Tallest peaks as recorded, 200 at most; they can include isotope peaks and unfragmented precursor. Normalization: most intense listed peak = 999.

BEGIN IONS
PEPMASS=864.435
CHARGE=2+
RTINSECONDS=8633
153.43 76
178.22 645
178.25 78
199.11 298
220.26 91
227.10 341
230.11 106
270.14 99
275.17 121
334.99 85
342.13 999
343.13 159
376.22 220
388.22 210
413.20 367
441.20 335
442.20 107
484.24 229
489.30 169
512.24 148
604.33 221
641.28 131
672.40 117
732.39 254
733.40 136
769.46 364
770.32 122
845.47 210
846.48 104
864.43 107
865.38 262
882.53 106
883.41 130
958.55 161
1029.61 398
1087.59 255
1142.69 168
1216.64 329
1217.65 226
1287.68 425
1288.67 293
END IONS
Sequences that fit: {"PEDVAEELIQDITQK": "very strong"}
Modifications: none
Elemental formula: C74H122N18O29
Calculated monoisotopic mass: 1726.8625 Da
Matched intensity: 66%
Bond coverage: 12 of 14
Source protein: Ezrin (EZR, P15311)
Order not shown by the fragments: P1-E2, Q14-K15
Explained peaks: a2 = 199.11 | b2 = 227.10 | internal-TQ = 230.11 | y2 = 275.17 | b3 = 342.13 | b3 13C = 343.13 | y3 = 376.22 | a4 = 413.20 | b4 = 441.20 | b4 13C = 442.20 | a5 = 484.24 | y4 = 489.30 | b5 = 512.24 | y5 = 604.33 | b6 = 641.28 | y6 = 732.39 | b7 = 770.32 | y7 = 845.47 | y7 13C = 846.48 | b8 = 883.41 | y8 = 958.55 | y10 = 1216.64 | y10 13C = 1217.65 | y11 = 1287.68 | y11 13C = 1288.67

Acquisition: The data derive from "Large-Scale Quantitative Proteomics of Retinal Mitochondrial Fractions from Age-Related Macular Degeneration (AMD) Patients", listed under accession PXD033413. This sample is of Homo sapiens origin. Label-free quantitative proteomics of organelle (mitochondria)-enriched fractions of retinal pigment epithelium from human donor eyes, comparing donors without AMD (Minnesota Grading System stage 1) with donors with early AMD (stage 2). The aim is to find dysregulation of the RPE mitochondrial proteome during the transition from healthy aging to early AMD. Recorded for this sample: material: retinal pigment epithelium, organelle-enriched fraction; clinical group: no AMD (Minnesota Grading System stage 1). Peptides were generated by digestion with trypsin. Instrument: Orbitrap Fusion Lumos.